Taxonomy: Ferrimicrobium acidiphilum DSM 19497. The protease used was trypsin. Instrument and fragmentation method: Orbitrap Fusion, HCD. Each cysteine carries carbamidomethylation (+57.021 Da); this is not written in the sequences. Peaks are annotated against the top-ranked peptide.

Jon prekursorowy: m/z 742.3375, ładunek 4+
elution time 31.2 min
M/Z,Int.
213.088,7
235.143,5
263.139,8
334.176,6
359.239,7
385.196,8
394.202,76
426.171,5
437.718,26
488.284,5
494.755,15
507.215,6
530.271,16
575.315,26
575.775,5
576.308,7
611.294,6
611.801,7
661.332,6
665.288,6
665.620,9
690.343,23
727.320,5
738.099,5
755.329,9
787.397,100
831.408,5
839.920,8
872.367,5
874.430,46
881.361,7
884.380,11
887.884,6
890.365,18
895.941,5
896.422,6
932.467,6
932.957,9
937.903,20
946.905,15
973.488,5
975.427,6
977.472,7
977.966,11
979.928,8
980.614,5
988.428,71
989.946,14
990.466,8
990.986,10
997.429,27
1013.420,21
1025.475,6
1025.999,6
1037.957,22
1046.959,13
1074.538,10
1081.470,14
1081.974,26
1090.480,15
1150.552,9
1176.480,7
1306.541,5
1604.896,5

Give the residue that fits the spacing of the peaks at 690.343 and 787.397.
The gap is 97.054, which matches proline (P), residue mass 97.053.

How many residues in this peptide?
Residue count: 26.

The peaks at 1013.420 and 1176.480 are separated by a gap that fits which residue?
With a residue mass of 163.063, tyrosine (Y) matches the gap of 163.060.

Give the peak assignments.
359.239 y3 +LAR; 488.284 y4 +E; 575.315 y5 +S; 690.343 y6 +D; 787.397 y7 +P; 394.202 y7(2+); 874.430 y8 +S; 437.718 y8(2+); 973.488 y9 +V; 1074.538 y10 +T; 831.408 y15(2+); 895.941 y16(2+) +E; 977.472 y17(2+) +Y; 426.171 b4; 755.329 b7 +LTD; 884.380 b8 +Q(deam); 1013.420 b9 +E; 507.215 b9(2+); 1176.480 b10 +Y; 890.365 b15(2+); 946.905 b16(2+) +I; 997.429 b17(2+) +T; 665.288 b17(3+); 1046.959 b18(2+) +V; 1090.480 b19(2+) +S; 727.320 b19(3+); 385.196 y7-18(2+); 881.361 b15-18(2+); 937.903 b16-18(2+); 988.428 b17-18(2+); 1037.957 b18-18(2+); 1081.470 b19-18(2+); 1081.974 b19-17(2+); 213.088 int. PD; 665.620 b17(3+) isotope; 977.966 y17(2+) isotope

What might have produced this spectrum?
1) SNHSLTDQ(deam)EYEYSHSITVSPDSELAR - probable

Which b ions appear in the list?
b4, b7, b8, b9, b10, b15, b16, b17, b18 and b19.